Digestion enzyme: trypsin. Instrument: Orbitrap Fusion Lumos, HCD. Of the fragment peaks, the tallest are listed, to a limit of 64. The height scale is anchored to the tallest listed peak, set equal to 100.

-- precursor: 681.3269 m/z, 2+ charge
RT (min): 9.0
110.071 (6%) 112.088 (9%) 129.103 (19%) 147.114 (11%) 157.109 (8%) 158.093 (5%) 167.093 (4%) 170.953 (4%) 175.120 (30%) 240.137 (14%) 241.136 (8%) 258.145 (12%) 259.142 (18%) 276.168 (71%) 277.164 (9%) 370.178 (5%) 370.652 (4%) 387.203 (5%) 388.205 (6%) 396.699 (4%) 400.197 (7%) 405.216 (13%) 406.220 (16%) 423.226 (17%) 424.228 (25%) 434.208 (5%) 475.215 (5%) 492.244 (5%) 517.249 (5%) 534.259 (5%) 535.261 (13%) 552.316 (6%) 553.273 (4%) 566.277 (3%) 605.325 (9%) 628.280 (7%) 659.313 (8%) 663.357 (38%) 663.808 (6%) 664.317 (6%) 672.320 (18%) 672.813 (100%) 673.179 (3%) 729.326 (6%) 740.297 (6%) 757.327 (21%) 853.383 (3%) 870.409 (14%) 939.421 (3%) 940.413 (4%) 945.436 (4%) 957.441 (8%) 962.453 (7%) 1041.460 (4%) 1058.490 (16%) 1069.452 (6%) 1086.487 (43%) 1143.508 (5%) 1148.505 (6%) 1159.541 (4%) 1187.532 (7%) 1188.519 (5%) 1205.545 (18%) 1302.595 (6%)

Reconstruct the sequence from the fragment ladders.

Precursor: m/z 681.3269; charge: 2+; neutral mass: 1360.639 Da.

y ladder, read from the C-terminal end, beginning with water plus a proton (19.018):
y1 175.120: +156.102 = R
y2 276.168: +101.048 = T
y3 405.216: +129.048 = E
y4 492.244: +87.028 = S
y5 605.325: +113.081 = L/I
y 962.453: +357.128 = an unresolved gap
y 1205.545: +243.092 = possibly D + Q, or E + N, or G + W (order not shown)
From the last y ion to the intact peptide (MH+): 156.10 = R

Stepping through the b ions from the N-terminus, beginning from a proton (1.007):
b 400.197: +399.190 = an unresolved gap
b 628.280: +228.083 = possibly M + P, or N + N (order not shown)
b 757.327: +129.047 = E
b 870.409: +113.082 = L/I
b 957.441: +87.032 = S
b 1086.487: +129.046 = E
b 1187.532: +101.045 = T
Spacing between the final b ion and MH+ minus water: 156.10 = R

Together the steps give R<243.092><228.083>ELSETR, with each open stretch written as its mass. I and L are not distinguished.

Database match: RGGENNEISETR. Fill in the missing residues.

GGE accounts for the 243.092 gap (calc. 243.086).
NN accounts for the 228.083 gap (calc. 228.086).
Whole peptide: calculated 1360.633 Da, measured 1360.639.

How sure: 99%
Fragment matches: 112.088 is imm R-NH3, 157.109 is y1-H2O, 158.093 is y1-NH3, 175.120 is y1, 259.142 is y2-NH3, 276.168 is y2, 370.652 is b7-NH3^2, 387.203 is y3-H2O, 400.197 is b4, 405.216 is y3, 475.215 is y4-NH3, 492.244 is y4, 605.325 is y5, 628.280 is b6, 672.320 is p-H2O^2, 672.813 is p-NH3^2, 729.326 is a7, 740.297 is b7-NH3, 757.327 is b7, 853.383 is b8-NH3, 870.409 is b8, 939.421 is b9-H2O, 940.413 is b9-NH3, 945.436 is y8-NH3, 957.441 is b9, 962.453 is y8, 1058.490 is a10, 1069.452 is b10-NH3, 1086.487 is b10, 1159.541 is a11, 1187.532 is b11, 1188.519 is y11-NH3, 1205.545 is y11